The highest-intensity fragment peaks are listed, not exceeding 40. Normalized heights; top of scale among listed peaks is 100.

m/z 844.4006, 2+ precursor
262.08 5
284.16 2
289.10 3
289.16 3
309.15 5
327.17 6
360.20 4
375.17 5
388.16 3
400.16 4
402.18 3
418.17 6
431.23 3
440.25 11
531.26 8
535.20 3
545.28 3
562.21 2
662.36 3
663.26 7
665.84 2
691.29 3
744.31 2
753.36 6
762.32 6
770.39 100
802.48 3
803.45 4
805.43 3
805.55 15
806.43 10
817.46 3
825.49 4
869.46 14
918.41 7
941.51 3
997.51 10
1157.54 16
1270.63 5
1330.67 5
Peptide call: [+43.0058]-ITC[+57.0215]LC[+57.0215]QVPQNAANR
Estimated probability: 99%
Molecular formula: C67H114N24O23S2 | Precursor error: -3.8 ppm | Explained intensity: 70% | Bonds covered: 9 of 13 | Source protein: Alanine--tRNA ligase, cytoplasmic (AARS1, P49588) | Species: Homo sapiens | Precursor neutral mass: 1686.787 Da | Residues whose order the peaks leave open: I1-C3, P8-Q9, N13-R14
Peak assignments:
internal TC[+57.0215]	262.08
internal C[+57.0215]Q	289.10
y_2	289.16
y_3	360.20
internal TC[+57.0215]L	375.17
internal C[+57.0215]QV	388.16
b_3-H2O	400.16
internal LC[+57.0215]Q	402.18
b_3	418.17
y_4	431.23
b_4	531.26
internal TC[+57.0215]LC[+57.0215]	535.20
y_5	545.28
internal C[+57.0215]LC[+57.0215]Q	562.21
b_5	691.29
y_7-NH3	753.36
y_7	770.39
y_8	869.46
b_7	918.41
y_9	997.51
y_10	1157.54
y_11	1270.63

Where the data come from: Sample: Homo sapiens. Conditions of this sample: strain: BT-474; material: cultured breast cancer cells; extract: full proteome, hydrophilic strong anion exchange fractionation; fraction: 2. The proteins had been digested by trypsin. MS2 fragmentation method: HCD.